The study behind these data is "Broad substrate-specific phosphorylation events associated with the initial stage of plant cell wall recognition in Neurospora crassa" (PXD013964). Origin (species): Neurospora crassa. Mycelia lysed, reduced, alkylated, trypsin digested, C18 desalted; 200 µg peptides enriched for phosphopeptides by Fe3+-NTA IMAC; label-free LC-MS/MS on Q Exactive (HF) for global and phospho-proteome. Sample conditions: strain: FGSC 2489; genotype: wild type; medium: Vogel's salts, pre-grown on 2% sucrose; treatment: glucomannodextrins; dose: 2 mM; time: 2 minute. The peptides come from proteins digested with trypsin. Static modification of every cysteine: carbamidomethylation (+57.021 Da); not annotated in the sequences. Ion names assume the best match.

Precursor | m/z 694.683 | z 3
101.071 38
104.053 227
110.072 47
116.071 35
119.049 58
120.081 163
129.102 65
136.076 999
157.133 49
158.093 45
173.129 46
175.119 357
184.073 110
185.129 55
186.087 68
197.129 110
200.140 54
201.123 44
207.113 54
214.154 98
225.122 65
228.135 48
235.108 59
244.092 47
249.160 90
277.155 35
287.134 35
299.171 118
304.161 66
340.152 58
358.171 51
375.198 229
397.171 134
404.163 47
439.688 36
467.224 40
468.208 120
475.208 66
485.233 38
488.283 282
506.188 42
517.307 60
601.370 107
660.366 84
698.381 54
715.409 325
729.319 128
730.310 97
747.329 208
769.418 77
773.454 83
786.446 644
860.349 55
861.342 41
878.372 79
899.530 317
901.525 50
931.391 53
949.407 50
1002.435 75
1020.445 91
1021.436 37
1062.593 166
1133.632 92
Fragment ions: 101.07 = a1, 104.05 = immonium M, 120.08 = immonium F, 136.08 = immonium Y, 157.13 = int. LA-CO, 158.09 = y1-NH3, 175.12 = y1, 185.13 = int. LA, 186.09 = int. AN, 200.14 = int. NL-CO, 207.11 = int. AY-CO, 214.15 = a2, 225.12 = b2-NH3, 228.14 = int. NL, 235.11 = int. AY, 244.09 = int. DGA, 249.16 = int. YL-CO, 277.16 = int. YL, 287.13 = y2-NH3, 299.17 = int. LAN, 304.16 = y2, 340.15 = b3-NH3, 358.17 = y3-NH3, 375.20 = y3, 397.17 = b4-NH3, 467.22 = b5-H2O, 468.21 = b5-NH3, 485.23 = b5, 488.28 = y4, 601.37 = y5, 698.38 = y6-NH3, 715.41 = y6, 729.32 = b7-H2O, 730.31 = b7-NH3, 747.33 = b7, 769.42 = y7-NH3, 786.45 = y7, 861.34 = b8-NH3, 878.37 = b8, 899.53 = y8, 931.39 = b9-H2O, 949.41 = b9, 1002.44 = b10-H2O, 1020.45 = b10, 1062.59 = y9, 1133.63 = y10
Hits:
1. QIDGAFDMAAYLANLIAER - 0.99
PTMs: none
Elemental formula: C92H144N24O29S
Calculated mass: 2081.0252 Da
Protein's organism: Neurospora crassa
Order not fixed by the main ion series: Q1-A5, F6-D7